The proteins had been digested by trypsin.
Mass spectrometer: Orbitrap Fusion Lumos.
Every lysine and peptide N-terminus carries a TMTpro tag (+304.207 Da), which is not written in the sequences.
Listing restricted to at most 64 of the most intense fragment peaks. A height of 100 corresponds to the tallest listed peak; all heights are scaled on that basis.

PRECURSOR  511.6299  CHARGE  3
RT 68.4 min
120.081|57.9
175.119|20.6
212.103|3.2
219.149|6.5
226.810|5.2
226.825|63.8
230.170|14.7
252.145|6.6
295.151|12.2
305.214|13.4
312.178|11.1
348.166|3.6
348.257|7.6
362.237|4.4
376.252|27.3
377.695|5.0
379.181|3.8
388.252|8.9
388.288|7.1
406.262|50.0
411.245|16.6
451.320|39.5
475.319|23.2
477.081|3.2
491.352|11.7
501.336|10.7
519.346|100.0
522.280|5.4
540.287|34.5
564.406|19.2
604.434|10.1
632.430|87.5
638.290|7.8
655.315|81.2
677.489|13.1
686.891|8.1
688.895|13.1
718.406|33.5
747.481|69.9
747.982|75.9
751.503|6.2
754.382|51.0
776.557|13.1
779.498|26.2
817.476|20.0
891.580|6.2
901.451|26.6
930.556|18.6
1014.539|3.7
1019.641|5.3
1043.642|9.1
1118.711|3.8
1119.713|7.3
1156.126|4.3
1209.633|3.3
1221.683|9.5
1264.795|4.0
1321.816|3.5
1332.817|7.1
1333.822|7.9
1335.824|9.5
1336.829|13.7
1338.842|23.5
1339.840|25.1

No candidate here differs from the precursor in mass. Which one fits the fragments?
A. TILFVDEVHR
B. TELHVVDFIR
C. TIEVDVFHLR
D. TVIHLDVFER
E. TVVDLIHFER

TILFVDEVHR, candidate A. Matched b and y ions per candidate: 13 for A, 2 for B, 4 for C, 2 for D and 2 for E.

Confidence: 99%
Fragment matches:
120.081,immonium F
175.119,y1
295.151,y2-NH3
305.214,cleaved tag
312.178,y2
377.695,y6^2
406.262,b1
411.245,y3
491.352,a2
501.336,b2-H2O
519.346,b2
522.280,y4-H2O
540.287,y4
604.434,a3
632.430,b3
638.290,y5-NH3
655.315,y5
751.503,a4
754.382,y6
779.498,b4
901.451,y7
1014.539,y8